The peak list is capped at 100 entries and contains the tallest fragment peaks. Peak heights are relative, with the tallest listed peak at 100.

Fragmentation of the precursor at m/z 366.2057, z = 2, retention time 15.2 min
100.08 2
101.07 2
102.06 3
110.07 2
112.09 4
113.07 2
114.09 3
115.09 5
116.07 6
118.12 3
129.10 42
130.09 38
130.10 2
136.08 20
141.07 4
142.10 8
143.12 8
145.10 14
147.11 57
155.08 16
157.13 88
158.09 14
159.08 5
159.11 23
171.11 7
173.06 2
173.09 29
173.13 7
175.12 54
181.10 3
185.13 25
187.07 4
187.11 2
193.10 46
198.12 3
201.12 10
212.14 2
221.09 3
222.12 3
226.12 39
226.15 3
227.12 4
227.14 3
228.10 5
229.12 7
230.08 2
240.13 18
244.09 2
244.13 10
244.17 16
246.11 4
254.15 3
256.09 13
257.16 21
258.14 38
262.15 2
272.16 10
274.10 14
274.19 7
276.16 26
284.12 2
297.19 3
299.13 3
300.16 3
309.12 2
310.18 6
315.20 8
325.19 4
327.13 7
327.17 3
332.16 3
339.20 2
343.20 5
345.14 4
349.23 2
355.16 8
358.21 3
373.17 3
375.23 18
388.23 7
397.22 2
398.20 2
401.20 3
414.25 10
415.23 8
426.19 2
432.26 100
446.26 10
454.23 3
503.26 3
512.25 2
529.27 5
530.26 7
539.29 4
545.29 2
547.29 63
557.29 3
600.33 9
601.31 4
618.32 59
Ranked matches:
1. LADGTVR [95%]
Modifications: none
Elemental formula: C30H54N10O11
Calculated monoisotopic mass: 730.3974 Da
Precursor error: -0.7 ppm
Share of listed intensity explained: 47%
Bonds covered: 5 of 6
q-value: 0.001
Source protein: V-type proton ATPase subunit B (Vha55, P31409)
Location: 55-61
Taxon: Drosophila melanogaster
Measured neutral mass: 730.397 Da
Order not fixed by the main ion series: G4-T5
Explained peaks:
432.26: y4
157.13: a2
547.29: y5
618.32: y6
175.12: y1
258.14: internal GTV
185.13: b2
257.16: y2-17
240.13: internal GTV-18
158.09: y1-17
274.10: internal DGT
256.09: internal DGT-18
414.25: y4-18
272.16: a3
415.23: y4-17
274.19: y2
530.26: y5-17
529.27: y5-18
112.09: immonium R-17
345.14: internal ADGT
358.21: y3-17
300.16: b3
244.09: internal ADG

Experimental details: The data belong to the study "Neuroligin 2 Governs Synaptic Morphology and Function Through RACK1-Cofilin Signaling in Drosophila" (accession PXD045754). The sample comes from Drosophila melanogaster. The study asks how Drosophila Neuroligin 2 (DNlg2) controls F-actin assembly at the neuromuscular junction. Mass spectrometry was used to find DNlg2-interacting proteins. One experiment used GFP-Trap pull-down of EGFP-tagged DNlg2 against a GFP-only control. The other used GST pull-downs of the extracellular and intracellular DNlg2 fragments incubated with adult fly head lysate. Enzyme used for proteolysis: trypsin. Setup: Q Exactive, HCD.